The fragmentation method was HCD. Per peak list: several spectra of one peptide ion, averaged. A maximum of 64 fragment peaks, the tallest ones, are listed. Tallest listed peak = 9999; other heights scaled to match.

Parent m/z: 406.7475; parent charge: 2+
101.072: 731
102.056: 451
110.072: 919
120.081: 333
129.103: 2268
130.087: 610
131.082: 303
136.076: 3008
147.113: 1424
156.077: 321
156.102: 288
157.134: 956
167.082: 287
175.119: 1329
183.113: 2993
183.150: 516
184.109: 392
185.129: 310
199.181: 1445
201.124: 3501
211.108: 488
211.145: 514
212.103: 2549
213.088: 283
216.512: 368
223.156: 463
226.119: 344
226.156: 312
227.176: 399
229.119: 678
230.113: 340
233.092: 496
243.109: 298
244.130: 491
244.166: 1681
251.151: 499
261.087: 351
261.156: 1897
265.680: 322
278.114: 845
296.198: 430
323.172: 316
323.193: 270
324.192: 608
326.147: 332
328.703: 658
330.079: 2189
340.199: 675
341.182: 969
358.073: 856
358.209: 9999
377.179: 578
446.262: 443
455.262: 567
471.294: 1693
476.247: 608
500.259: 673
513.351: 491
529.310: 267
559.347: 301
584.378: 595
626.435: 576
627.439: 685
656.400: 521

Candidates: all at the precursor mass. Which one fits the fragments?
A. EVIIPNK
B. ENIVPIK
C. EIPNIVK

Answer A: EVIIPNK.

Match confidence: secure
Peak identities: a1 = 102.056, y1-H2O = 129.103, y1-NH3 = 130.087, y1 = 147.113, a2 = 201.124, b2-H2O = 211.108, b2 = 229.119, y2-NH3 = 244.130, y2 = 261.156, b3-H2O = 324.192, y3-H2O = 340.199, y3-NH3 = 341.182, y3 = 358.209, y4 = 471.294, y5 = 584.378